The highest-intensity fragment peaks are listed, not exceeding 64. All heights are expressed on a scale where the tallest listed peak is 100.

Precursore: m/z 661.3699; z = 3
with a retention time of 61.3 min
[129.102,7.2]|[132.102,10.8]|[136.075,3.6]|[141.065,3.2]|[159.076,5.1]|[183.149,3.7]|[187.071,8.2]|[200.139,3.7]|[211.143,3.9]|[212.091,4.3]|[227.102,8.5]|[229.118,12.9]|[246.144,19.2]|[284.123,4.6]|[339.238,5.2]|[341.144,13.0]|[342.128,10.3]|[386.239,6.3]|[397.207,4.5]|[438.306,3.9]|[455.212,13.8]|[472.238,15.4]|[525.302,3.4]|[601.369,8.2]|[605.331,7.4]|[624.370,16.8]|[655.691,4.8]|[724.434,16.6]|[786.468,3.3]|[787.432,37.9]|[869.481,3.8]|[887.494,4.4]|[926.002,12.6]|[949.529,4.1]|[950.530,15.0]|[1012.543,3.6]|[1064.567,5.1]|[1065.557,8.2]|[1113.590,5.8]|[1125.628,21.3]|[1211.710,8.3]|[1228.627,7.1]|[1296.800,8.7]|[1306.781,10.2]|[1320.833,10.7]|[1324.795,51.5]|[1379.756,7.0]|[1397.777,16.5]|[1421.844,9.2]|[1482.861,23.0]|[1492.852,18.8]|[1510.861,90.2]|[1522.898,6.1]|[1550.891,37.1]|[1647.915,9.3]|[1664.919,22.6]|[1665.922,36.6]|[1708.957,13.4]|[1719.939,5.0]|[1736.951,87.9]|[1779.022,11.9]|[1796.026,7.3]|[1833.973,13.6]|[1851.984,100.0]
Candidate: ADPLKVYPQLKGSLPENL (0.99)
PTMs: none | Mass error: -0.3 ppm | Explained intensity: 55% | Backbone bonds with an ion: 12 of 17 | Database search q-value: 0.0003
Peak annotations: 132.102 y1, 246.144 y2, 472.238 y4, 1796.026 y16, 187.071 b2, 284.123 b3, 397.207 b4, 525.302 b5, 624.370 b6, 787.432 b7, 1012.543 b9, 1125.628 b10, 1397.777 b13, 1510.861 b14, 1736.951 b16, 926.002 b17++, 229.118 y2-NH3, 455.212 y4-NH3, 1379.756 b13-H2O, 1492.852 b14-H2O, 1719.939 b16-NH3, 1833.973 b17-NH3, 159.076 a2, 1482.861 a14, 1708.957 a16, 655.691 prec-NH3+++, 183.149 internal PL-CO, 211.143 internal PL, 227.102 internal PE, 339.238 internal PLK, 341.144 internal PEN, 386.239 internal LKGS, 438.306 internal PLKV, 601.369 internal PLKVY, 136.075 imm Y

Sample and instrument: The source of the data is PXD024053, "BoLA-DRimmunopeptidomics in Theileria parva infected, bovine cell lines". The origin of the sample is Bos taurus. A protease was not used on the sample before the peptides were measured.